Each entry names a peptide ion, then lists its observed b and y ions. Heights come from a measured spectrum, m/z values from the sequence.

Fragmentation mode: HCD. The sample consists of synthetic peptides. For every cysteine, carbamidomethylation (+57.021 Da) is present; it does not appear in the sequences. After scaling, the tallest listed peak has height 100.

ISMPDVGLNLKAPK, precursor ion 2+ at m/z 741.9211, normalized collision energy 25
147.11 2 y1
201.12 9 b2
244.17 15 y2
315.20 8 y3
443.30 1 y4
470.30 2 y9++
527.82 1 y10++
576.34 100 y11++
641.86 47 y12++
643.31 1 b6
670.42 3 y6
685.38 17 y13++
783.51 2 y7
840.53 18 y8
939.60 8 y9
1054.63 5 y10
1151.68 49 y11
1168.64 2 b11
1239.68 8 b12
1369.75 2 y13

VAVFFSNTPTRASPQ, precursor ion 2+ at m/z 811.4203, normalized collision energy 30
147.08 12 y1
171.11 37 b2
244.13 100 y2
270.18 44 b3
331.16 8 y3
378.70 1 y7++
402.20 1 y4
417.25 13 b4
529.76 1 y10++
558.30 3 y5
564.32 4 b5
603.30 1 y11++
646.34 1 b12++
651.35 1 b6
659.35 3 y6
676.83 1 y12++
726.37 1 y13++
738.39 2 b14++
756.40 61 y7
765.39 1 b7
857.45 21 y8
866.44 2 b8
971.49 24 y9
1058.52 53 y10
1205.59 39 y11
1220.64 3 b11
1291.68 4 b12
1352.66 23 y12
1378.71 31 b13
1451.73 2 y13
1522.76 1 y14

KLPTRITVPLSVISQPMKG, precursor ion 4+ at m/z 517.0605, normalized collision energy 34
204.13 56 y2
216.62 5 y4++
242.19 18 b2
324.16 4 y6++
335.17 9 y3
355.24 2 b6++
380.70 7 y7++
402.92 3 b11+++
405.76 3 b7++
430.24 2 y8++
432.23 100 y4
455.30 47 b8++
503.82 13 b9++
560.29 6 y5
560.37 25 b10++
596.39 3 b5
603.88 47 b11++
628.36 4 y12++
647.32 55 y6
653.42 24 b12++
760.40 26 y7
909.59 13 b8
946.50 4 y9